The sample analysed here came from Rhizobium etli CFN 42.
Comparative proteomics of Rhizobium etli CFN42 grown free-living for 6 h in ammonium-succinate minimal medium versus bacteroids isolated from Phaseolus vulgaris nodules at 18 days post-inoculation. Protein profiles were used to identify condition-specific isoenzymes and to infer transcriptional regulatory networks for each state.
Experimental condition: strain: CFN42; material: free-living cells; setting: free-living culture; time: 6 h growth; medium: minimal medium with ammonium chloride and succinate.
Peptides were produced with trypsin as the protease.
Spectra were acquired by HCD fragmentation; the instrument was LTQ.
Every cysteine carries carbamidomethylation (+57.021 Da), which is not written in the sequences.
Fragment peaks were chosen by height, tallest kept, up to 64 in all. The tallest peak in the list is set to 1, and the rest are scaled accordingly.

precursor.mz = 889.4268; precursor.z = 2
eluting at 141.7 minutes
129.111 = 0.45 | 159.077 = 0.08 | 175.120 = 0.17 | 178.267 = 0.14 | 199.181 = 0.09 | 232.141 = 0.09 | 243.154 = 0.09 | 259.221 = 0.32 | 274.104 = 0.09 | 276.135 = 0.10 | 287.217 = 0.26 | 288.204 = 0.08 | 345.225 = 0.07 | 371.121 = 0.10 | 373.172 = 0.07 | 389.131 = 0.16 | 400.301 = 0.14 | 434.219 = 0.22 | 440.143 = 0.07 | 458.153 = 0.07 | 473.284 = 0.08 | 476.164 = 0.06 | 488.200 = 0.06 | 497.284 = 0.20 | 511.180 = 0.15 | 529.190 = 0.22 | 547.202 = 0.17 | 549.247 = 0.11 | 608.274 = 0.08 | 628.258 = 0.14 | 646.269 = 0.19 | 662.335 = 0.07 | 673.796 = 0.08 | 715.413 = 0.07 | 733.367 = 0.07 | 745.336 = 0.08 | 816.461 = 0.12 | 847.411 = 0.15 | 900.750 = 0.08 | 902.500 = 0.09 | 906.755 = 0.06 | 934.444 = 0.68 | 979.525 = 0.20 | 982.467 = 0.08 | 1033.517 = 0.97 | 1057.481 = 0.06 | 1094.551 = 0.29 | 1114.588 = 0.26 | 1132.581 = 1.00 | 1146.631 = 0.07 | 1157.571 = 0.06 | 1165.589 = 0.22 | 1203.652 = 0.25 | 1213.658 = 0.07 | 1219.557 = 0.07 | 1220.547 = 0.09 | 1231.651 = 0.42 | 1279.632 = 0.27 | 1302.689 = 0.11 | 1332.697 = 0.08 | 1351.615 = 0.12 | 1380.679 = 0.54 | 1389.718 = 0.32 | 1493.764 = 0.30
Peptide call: SADDSAVVVSNAIDAMGR - near certain, 99%
Modifications: none; Elemental formula: C71H120N22O29S; Precursor mass error: +4.4 ppm; Cleavages seen: 15 of 17; Source protein: Methyl-accepting chemotaxis protein (mcpZch1, Q2KCB2)
Interpreted peaks: 175.12 y1, 232.14 y2, 434.22 y4, 549.25 y5, 662.34 y6, 733.37 y7, 847.41 y8, 934.44 y9, 1033.52 y10, 1132.58 y11, 1231.65 y12, 1302.69 y13, 1389.72 y14, 159.08 b2, 274.10 b3, 389.13 b4, 476.16 b5, 547.20 b6, 646.27 b7, 745.34 b8, 371.12 b4-H2O, 458.15 b5-H2O, 529.19 b6-H2O, 628.26 b7-H2O, 373.17 internal DSAV